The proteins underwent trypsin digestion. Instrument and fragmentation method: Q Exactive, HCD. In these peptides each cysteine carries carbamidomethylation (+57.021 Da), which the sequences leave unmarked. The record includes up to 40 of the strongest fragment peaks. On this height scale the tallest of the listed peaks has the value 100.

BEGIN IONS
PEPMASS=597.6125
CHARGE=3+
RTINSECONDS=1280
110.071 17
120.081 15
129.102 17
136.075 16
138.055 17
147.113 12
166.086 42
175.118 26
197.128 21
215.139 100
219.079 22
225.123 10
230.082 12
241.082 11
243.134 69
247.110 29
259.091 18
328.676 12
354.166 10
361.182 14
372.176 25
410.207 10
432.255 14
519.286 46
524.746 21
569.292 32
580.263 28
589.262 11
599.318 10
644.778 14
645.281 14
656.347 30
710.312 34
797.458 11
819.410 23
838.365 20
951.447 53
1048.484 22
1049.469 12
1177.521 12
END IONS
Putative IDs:
#1 LEELEEGGDYHSGTVR | 0.99
PTMs: none
Theoretical neutral mass: 1789.8119 Da
Precursor error: +2.1 ppm
Explained intensity: 60%
Bonds covered: 9 of 15
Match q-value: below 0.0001
Order taken from the database: L1-E2, L4-E5, G7-D9, G13-V15
What each peak is:
110.071,imm H
136.075,imm Y
175.118,y1
215.139,a2
225.123,b2-H2O
241.082,internal-EE-H2O
243.134,b2
259.091,internal-EE
328.676,y6++
354.166,b3-H2O
372.176,b3
410.207,y7++
432.255,y4
519.286,y5
524.746,y10++
580.263,y11-H2O++
589.262,y11++
644.778,y12-H2O++
645.281,y12-NH3++
656.347,y6
819.410,y7
1048.484,y10
1177.521,y11